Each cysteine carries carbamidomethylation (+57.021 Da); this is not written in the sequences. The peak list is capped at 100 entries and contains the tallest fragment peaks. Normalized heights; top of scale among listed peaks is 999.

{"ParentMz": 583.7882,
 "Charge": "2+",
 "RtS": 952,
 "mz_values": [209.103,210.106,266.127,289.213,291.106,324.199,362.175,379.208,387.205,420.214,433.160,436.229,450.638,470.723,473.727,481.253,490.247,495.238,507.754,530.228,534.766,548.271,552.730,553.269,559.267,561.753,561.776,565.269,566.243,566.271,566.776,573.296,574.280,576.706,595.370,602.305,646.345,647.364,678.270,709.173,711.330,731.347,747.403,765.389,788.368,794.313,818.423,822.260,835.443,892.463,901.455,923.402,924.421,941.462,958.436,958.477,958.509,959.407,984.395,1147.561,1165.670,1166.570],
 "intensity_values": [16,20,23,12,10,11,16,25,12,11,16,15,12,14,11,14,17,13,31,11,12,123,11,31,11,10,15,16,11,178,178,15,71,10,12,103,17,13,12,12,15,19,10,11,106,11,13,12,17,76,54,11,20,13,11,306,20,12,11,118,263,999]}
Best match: AHGLGEPCVAR (0.99)
Modified residues: only the fixed ones | Error: -3.8 ppm | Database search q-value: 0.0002 | Protein's organism: Caulobacter vibrioides | Neutral mass: 1165.562 Da | Order not fixed by the main ion series: P7-R11
Peaks accounted for:
mz,ion
209.103,b2
266.127,b3
379.208,b4
436.229,b5
548.271,y10²⁺
565.269,b6
602.305,y5
731.347,y6
788.368,y7
901.455,y8
958.477,y9
1166.570,prec

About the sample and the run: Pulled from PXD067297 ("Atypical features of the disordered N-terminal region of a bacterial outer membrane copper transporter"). The sample derives from Caulobacter vibrioides NA1000. Sample details: strain: NA1000; medium: PYE. The proteins underwent trypsin digestion. The data come from timsTOF Pro.